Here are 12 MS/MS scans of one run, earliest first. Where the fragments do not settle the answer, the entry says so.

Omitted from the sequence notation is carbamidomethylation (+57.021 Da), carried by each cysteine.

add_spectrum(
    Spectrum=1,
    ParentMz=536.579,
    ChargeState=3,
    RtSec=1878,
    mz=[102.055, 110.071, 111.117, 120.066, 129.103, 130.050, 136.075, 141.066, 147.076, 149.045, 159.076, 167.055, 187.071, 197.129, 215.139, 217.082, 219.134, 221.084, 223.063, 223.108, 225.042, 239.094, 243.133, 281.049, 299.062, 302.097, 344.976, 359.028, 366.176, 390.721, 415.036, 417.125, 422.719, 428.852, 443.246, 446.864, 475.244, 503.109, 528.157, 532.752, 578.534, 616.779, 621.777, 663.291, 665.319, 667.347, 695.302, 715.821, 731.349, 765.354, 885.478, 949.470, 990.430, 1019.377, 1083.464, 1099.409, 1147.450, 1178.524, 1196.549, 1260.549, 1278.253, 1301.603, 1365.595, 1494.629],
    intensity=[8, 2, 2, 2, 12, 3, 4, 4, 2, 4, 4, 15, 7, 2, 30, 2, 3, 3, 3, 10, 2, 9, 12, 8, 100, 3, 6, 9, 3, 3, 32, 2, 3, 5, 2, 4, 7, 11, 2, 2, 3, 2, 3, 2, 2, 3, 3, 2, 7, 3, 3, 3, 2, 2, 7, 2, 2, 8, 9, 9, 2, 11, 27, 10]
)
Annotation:
219.134	y(2)
949.470	y(8)
475.244	y(8)^2
532.752	y(9)^2
1365.595	y(12)
1494.629	y(13)
243.133	b(2)
695.302	b(12)^2
885.478	y(8)-CH4SO
443.246	y(8)-CH4SO^2
1301.603	y(12)-CH4SO
215.139	a(2)
302.097	int GED
417.125	int GEDD
731.349	int PDRSM(ox)K
102.055	Imm-E
Interpretation: LEGEDDPDRSM(ox)KLS [0.90]

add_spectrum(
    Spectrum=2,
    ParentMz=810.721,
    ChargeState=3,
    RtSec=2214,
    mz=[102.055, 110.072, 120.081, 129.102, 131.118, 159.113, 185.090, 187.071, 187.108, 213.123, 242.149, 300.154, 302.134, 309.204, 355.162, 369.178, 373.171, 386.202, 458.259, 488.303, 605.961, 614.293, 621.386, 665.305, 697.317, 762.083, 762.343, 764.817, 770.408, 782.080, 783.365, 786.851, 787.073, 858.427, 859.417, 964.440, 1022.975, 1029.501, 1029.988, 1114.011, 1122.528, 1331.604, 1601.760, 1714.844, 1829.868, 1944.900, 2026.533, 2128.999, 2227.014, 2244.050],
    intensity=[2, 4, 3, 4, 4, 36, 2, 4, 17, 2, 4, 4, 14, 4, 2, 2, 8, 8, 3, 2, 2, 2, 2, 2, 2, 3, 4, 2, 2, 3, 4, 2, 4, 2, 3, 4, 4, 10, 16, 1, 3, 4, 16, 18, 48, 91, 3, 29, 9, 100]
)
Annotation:
386.202	y(4)
1331.604	y(14)
1601.760	y(16)
1829.868	y(18)
1944.900	y(19)
1029.501	y(20)^2
2128.999	y(21)
2244.050	y(22)
1122.528	y(22)^2
187.108	b(2)
302.134	b(3)
373.171	b(4)
1022.975	b(20)^2
964.440	y(19)-NH3^2
2227.014	y(22)-NH3
1114.011	y(22)-NH3^2
355.162	b(4)-H2O
159.113	a(2)
185.090	int SP
187.071	int DA
300.154	int DAL
369.178	int SSPP
102.055	Imm-E
1029.988	y(20)^2 iso1
Interpretation: SVDALDDINRPGSTESGRSSPPSS-(amid) [0.90]

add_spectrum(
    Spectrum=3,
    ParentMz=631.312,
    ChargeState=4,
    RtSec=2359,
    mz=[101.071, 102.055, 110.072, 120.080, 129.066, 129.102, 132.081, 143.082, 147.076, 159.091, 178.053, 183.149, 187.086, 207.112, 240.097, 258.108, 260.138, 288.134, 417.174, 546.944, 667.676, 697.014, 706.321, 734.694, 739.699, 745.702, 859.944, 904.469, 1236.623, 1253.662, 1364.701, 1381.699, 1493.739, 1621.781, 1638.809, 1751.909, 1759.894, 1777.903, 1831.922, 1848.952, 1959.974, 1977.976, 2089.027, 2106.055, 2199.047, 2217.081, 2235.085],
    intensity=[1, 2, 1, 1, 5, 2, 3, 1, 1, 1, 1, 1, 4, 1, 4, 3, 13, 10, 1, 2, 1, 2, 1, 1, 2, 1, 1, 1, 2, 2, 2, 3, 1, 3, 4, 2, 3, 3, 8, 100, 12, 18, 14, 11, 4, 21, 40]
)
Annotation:
1253.662	y(12)
1381.699	y(13)
1638.809	y(15)
546.944	y(15)^3
1751.909	y(16)
1848.952	y(17)
1977.976	y(18)
2106.055	y(19)
2235.085	y(20)
745.702	y(20)^3
288.134	b(2)
417.174	b(3)
1236.623	y(12)-NH3
1364.701	y(13)-NH3
1493.739	y(14)-NH3
1621.781	y(15)-NH3
1831.922	y(17)-NH3
1959.974	y(18)-H2O
2089.027	y(19)-NH3
2217.081	y(20)-H2O
260.138	a(2)
240.097	int EQ-H2O
258.108	int EQ
101.071	Imm-Q
102.055	Imm-E
159.091	Imm-W
Interpretation: TWEQEPLQEQPRGGWGSGRPRA [0.90]

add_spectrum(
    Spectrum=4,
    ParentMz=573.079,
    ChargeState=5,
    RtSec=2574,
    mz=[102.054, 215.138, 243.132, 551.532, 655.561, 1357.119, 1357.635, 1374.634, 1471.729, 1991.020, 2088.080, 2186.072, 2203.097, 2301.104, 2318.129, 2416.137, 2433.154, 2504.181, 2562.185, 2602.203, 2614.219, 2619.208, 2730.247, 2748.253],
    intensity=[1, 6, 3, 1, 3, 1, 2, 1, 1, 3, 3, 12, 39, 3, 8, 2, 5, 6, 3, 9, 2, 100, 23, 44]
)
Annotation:
1991.020	y(16)
2203.097	y(18)
2318.129	y(19)
2433.154	y(20)
2562.185	y(21)
2619.208	y(22)
2748.253	y(23)
1374.634	y(23)^2
243.132	b(2)
1471.729	y(12)-NH3
2186.072	y(18)-NH3
2301.104	y(19)-NH3
2416.137	y(20)-NH3
2602.203	y(22)-NH3
2730.247	y(23)-H2O
215.138	a(2)
102.054	Imm-E
Interpretation: LEGEDDPDRSMKLSFRTRAYGFRD [0.90]

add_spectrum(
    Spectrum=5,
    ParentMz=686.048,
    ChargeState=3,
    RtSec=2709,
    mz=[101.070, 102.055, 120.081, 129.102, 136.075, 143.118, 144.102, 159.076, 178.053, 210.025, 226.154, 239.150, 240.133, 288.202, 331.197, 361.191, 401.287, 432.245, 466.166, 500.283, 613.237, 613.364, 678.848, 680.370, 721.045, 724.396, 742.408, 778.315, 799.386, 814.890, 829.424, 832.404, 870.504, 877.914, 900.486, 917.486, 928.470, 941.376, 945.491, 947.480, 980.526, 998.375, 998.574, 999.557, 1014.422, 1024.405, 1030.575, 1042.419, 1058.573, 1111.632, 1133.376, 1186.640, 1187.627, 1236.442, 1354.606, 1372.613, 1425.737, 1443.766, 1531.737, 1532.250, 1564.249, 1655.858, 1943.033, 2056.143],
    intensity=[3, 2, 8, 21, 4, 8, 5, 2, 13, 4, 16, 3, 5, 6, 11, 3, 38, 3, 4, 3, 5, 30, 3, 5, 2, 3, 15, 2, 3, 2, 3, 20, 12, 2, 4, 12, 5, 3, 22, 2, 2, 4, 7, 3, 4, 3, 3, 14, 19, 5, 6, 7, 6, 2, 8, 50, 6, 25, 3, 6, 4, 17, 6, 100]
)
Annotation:
288.202	y(2)
401.287	y(3)
613.364	y(5)
742.408	y(6)
870.504	y(7)
159.076	b(2)
832.404	b(7)
945.491	b(8)
1058.573	b(9)
1186.640	b(10)
1443.766	b(12)
1655.858	b(14)
724.396	y(6)-H2O
928.470	b(8)-NH3
917.486	a(8)
1030.575	a(9)
680.370	precursor-NH3^3
2056.143	precursor
101.070	Imm-Q
102.055	Imm-E
120.081	Imm-F
1187.627	b(10) iso1
Interpretation: ASFQRNQLLQKEPDLRL [0.99]

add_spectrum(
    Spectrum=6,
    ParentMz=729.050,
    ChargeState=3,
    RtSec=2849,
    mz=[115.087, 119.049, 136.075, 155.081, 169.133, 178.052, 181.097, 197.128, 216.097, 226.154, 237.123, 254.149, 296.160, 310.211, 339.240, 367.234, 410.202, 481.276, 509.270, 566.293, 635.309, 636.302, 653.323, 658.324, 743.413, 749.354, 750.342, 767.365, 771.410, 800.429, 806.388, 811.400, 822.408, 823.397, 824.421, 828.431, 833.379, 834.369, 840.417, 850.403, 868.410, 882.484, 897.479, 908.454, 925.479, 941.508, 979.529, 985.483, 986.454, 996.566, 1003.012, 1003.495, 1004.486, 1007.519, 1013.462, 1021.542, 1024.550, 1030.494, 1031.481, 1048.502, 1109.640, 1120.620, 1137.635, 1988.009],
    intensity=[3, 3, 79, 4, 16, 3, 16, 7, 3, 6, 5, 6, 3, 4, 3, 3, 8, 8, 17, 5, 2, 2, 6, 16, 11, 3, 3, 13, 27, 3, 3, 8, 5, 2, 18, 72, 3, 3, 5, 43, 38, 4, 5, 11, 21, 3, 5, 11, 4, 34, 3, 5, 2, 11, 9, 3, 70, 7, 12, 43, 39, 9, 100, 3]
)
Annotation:
181.097	y(1)
1048.502	y(10)
658.324	b(6)
771.410	b(7)
828.431	b(8)
925.479	b(9)
1024.550	b(10)
1137.635	b(11)
1003.012	b(20)^2
1030.494	y(10)-H2O
1031.481	y(10)-NH3
811.400	b(8)-NH3
908.454	b(9)-NH3
1007.519	b(10)-NH3
1120.620	b(11)-NH3
1988.009	b(20)-NH3
743.413	a(7)
800.429	a(8)
897.479	a(9)
996.566	a(10)
1109.640	a(11)
155.081	int GP
169.133	int PV-CO
197.128	int PV
216.097	int TN
254.149	int GPV
296.160	int PPT
310.211	int PVL
367.234	int LGPV
410.202	int PPTN
509.270	int PPTNV
566.293	int PPTNVG
136.075	Imm-Y
Interpretation: VRSSNNLGPVLPPTNVGSNTY-(amid) [0.90]

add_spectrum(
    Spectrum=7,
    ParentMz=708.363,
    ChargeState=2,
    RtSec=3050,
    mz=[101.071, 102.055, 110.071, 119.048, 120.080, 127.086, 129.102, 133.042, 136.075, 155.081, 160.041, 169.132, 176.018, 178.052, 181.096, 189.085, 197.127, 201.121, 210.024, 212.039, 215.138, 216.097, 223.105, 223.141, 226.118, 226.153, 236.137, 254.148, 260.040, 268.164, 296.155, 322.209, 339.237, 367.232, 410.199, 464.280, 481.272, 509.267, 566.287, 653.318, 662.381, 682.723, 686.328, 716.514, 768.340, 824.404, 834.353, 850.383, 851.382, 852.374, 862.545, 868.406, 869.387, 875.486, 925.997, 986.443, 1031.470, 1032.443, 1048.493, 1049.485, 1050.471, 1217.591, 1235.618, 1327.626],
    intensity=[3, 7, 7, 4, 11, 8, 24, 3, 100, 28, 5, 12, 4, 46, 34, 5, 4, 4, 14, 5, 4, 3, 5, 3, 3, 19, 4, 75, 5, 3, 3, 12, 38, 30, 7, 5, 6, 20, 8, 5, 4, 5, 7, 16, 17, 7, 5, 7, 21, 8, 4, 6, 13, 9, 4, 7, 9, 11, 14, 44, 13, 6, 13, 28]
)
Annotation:
1049.485	y(10)
155.081	b(2)
254.148	b(3)
367.232	b(4)
464.280	b(5)
662.381	b(7)
875.486	b(9)
1031.470	y(10)-H2O
236.137	b(3)-H2O
127.086	a(2)
226.153	a(3)
339.237	a(4)
169.132	int PV-CO
197.127	int PV
216.097	int TN
296.155	int PPT
410.199	int PPTN
509.267	int PPTNV
566.287	int PPTNVG
136.075	Imm-Y
1050.471	y(10) iso1
Interpretation: GPVLPPTNVGSNTY [0.90]

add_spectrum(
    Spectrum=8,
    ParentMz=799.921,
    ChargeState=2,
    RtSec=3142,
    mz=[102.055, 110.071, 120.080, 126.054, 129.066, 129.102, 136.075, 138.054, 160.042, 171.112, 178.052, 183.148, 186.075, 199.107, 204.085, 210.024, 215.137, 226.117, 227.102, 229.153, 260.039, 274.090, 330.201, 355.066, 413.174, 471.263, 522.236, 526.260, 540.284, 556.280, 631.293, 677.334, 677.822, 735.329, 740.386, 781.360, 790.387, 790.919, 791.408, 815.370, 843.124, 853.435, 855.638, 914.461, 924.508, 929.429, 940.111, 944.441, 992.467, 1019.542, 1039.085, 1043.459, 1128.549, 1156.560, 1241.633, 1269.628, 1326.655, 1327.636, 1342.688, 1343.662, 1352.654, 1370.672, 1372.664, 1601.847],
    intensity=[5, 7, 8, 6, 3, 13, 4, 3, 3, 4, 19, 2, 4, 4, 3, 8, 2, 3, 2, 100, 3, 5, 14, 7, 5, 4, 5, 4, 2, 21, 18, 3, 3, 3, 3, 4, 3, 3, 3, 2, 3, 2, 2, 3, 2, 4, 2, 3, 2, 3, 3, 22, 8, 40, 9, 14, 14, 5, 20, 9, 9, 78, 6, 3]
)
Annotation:
229.153	y(2)
330.201	y(3)
1128.549	y(11)
1241.633	y(12)
471.263	b(4)
631.293	b(5)
815.370	b(7)
929.429	b(9)
1043.459	b(10)
522.236	b(10)^2
1156.560	b(11)
1269.628	b(12)
1370.672	b(13)
1352.654	b(13)-H2O
677.334	b(13)-NH3^2
1342.688	a(13)
790.919	precursor-H2O^2
791.408	precursor-NH3^2
171.112	int TP-CO
199.107	int TP
215.137	int LT
413.174	int PSGGN
526.260	int PSGGNI
Interpretation: RNSLCPSGGNILTPL [0.99]

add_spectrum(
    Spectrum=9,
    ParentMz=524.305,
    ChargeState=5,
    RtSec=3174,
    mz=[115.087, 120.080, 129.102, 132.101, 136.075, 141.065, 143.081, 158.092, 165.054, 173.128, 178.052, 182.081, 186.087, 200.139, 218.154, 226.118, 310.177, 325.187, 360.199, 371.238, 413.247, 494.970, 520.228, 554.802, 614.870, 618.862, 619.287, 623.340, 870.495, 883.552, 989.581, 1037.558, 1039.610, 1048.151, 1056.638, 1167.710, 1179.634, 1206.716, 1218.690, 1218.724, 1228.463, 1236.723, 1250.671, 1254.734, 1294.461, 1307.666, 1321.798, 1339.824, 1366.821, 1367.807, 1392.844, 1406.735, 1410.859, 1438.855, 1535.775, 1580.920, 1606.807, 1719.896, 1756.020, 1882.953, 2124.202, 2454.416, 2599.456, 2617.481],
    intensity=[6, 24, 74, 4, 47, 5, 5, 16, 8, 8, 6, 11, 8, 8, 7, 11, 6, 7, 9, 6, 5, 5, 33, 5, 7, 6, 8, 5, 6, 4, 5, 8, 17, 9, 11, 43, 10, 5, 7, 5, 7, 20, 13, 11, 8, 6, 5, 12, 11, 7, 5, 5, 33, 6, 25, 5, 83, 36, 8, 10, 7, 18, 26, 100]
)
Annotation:
182.081	y(1)
310.177	y(2)
623.340	y(5)
1037.558	y(9)
554.802	y(10)^2
1179.634	y(11)
1250.671	y(12)
1039.610	b(8)
1167.710	b(9)
1254.734	b(10)
1367.807	b(11)
1438.855	b(12)
1580.920	b(14)
2124.202	b(19)
1218.724	b(22)^2
1236.723	b(10)-H2O
618.862	b(10)-H2O^2
989.581	b(18)-NH3^2
1339.824	a(11)
1410.859	a(12)
2617.481	precursor
120.080	Imm-F
136.075	Imm-Y
Interpretation: PRLRQFLQKSLAAATGKQELAKY [0.99]

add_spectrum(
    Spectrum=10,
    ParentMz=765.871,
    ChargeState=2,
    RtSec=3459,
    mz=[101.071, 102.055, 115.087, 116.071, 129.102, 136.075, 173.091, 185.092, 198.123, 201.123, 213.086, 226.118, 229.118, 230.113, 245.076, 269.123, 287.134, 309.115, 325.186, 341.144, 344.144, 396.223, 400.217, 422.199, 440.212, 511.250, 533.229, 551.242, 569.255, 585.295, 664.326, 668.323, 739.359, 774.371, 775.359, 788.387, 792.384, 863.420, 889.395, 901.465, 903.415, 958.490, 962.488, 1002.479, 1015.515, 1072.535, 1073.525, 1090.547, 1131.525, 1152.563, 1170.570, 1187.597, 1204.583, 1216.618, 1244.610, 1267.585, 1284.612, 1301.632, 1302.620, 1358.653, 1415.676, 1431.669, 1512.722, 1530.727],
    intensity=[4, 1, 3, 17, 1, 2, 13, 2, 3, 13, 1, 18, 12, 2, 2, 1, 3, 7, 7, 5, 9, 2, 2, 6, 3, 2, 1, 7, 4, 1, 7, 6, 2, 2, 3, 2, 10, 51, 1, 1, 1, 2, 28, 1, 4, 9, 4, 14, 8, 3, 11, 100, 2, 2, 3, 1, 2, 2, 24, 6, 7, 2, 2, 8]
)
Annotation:
116.071	y(1)
173.091	y(2)
201.123	b(2)
400.217	b(4)
1002.479	b(10)
1131.525	b(11)
1358.653	b(13)
1415.676	b(14)
569.255	y(6)-NH3
511.250	b(5)-H2O
1530.727	precursor
101.071	Imm-Q
102.055	Imm-E
Interpretation: LSAQESVETGENLGP [0.90]
Probable second peptide in the scan: DPNLEVADPSVLFD, charge 2, m/z 765.87; its peaks: b(2) 213.086, b(4) 440.212, b(6) 668.323, b(7) 739.359, y(7) 792.384, y(8) 863.420, y(9) 962.488

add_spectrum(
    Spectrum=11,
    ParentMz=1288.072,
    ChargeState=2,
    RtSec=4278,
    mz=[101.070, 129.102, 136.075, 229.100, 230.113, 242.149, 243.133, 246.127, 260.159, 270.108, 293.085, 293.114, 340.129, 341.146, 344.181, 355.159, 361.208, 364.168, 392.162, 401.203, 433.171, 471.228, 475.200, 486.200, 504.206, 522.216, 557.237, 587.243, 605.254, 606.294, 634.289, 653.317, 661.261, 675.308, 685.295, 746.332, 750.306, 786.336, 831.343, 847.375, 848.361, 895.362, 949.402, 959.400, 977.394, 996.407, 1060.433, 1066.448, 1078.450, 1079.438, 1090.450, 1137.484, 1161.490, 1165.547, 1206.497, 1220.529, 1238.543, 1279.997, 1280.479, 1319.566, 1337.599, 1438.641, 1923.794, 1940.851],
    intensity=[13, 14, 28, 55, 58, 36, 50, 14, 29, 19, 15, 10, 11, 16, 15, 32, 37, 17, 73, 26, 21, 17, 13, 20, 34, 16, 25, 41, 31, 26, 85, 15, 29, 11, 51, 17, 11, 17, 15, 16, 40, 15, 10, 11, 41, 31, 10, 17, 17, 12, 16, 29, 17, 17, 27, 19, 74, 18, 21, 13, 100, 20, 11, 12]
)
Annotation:
260.159	y(2)
361.208	y(3)
653.317	y(5)
1337.599	y(11)
1438.641	y(12)
243.133	b(2)
471.228	b(4)
634.289	b(5)
1066.448	b(9)
1137.484	b(10)
1238.543	b(11)
242.149	y(2)-H2O
344.181	y(3)-NH3
1220.529	b(11)-H2O
606.294	a(5)
270.108	int PGD
355.159	int PEQ
392.162	int PMY
433.171	int YPGD
486.200	int PEQM
504.206	int PGDYA
522.216	int QYET
557.237	int PEQMA
605.254	int PGDYAT
661.261	int PMYPGD
685.295	int PEQMAQ
101.070	Imm-Q
136.075	Imm-Y
Interpretation: LEPMYPGDYATPEQMAQYETQL [0.90]

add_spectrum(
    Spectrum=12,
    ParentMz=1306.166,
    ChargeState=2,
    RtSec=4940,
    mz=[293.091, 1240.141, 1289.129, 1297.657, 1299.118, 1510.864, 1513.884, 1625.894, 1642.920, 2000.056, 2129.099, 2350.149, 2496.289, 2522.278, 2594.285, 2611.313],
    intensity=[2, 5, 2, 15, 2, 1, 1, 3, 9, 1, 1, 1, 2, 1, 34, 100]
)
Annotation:
1513.884	y(13)
1642.920	y(14)
2000.056	y(17)
2129.099	y(18)
1240.141	b(21)^2
1625.894	y(14)-NH3
1297.657	precursor-NH3^2
2611.313	precursor
Interpretation: (pyro)-QELEEELDEAVERSLQSILRKN [0.60]

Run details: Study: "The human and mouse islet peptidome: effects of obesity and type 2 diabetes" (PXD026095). Species in the dataset: Homo sapiens and Mus musculus. The peptides were measured without protease digestion. MS/MS acquired on Q Exactive.